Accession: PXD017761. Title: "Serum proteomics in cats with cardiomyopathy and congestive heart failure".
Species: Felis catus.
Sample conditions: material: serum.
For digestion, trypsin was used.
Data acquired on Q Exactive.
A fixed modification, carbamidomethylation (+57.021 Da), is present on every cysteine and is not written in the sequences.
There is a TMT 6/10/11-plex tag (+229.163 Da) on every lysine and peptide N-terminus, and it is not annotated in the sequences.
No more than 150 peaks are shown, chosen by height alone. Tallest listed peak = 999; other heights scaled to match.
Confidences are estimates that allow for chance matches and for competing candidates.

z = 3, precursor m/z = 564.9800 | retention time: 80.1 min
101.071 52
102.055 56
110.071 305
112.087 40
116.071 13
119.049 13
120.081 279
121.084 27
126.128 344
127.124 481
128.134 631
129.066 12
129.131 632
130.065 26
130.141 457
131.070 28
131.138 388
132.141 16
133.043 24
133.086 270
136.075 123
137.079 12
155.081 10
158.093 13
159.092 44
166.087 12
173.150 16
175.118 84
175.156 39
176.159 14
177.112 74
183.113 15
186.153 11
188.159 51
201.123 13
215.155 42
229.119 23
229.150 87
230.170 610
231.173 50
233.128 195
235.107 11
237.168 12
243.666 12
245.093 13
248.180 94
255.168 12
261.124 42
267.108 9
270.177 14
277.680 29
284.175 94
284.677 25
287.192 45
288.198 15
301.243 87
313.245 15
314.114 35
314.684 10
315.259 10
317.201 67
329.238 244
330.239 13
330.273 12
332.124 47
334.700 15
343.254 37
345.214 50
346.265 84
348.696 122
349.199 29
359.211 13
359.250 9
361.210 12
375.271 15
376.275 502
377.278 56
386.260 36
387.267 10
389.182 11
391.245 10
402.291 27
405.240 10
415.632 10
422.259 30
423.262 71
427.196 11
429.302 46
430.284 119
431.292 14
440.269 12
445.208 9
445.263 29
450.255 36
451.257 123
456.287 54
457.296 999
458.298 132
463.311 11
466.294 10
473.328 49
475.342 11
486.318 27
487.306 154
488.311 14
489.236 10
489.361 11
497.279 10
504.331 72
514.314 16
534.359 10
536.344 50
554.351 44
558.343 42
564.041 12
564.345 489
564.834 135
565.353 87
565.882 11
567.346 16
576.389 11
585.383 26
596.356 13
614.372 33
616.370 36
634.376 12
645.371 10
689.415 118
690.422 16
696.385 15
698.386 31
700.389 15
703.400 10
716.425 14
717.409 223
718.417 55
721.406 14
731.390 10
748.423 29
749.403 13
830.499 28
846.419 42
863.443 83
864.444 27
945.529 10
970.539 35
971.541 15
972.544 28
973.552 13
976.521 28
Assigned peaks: none
Peptide candidates: not identified